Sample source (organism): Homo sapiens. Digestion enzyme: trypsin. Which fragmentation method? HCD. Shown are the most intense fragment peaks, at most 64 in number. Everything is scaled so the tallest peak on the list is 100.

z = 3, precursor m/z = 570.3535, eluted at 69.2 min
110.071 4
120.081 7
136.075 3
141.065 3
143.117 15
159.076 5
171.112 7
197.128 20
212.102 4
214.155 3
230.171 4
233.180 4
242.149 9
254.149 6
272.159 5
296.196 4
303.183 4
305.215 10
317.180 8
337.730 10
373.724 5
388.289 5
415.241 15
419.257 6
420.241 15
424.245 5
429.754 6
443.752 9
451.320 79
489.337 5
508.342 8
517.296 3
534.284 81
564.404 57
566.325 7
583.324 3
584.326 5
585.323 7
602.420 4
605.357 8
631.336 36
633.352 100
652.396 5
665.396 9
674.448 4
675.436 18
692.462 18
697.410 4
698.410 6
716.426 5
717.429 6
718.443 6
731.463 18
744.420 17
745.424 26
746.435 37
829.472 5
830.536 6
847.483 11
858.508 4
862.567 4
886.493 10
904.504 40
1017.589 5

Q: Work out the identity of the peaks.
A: [(633.352, "b3+"), (534.284, "b2+"), (451.320, "y1+"), (564.404, "y2+"), (904.504, "b6+"), (746.435, "b4+"), (675.436, "y3-NH3+"), (692.462, "y3+"), (143.117, "int. GL-CO"), (847.483, "b5+"), (886.493, "b6-H2O+"), (305.215, "tag ion"), (242.149, "int. LQ"), (605.357, "a3+"), (171.112, "int. GL"), (419.257, "b1+"), (254.149, "int. LTG-H2O"), (718.443, "a4+"), (159.076, "int. TG"), (1017.589, "b7+"), (829.472, "b5-H2O+"), (272.159, "int. LTG"), (862.567, "y5+"), (674.448, "y3-H2O+"), (214.155, "int. LQ-CO"), (141.065, "int. TG-H2O")]

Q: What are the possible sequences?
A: [+304.2071]-NDVLTGLQLK[+304.2071] (0.99)

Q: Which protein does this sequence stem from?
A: Sterile alpha motif domain-containing protein 13 (SAMD13, Q5VXD3), residues 88 to 97.

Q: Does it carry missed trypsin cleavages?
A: None.

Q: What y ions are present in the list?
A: y1, y2, y3 and y5.

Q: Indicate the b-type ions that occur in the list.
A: b1, b2, b3, b4, b5, b6 and b7.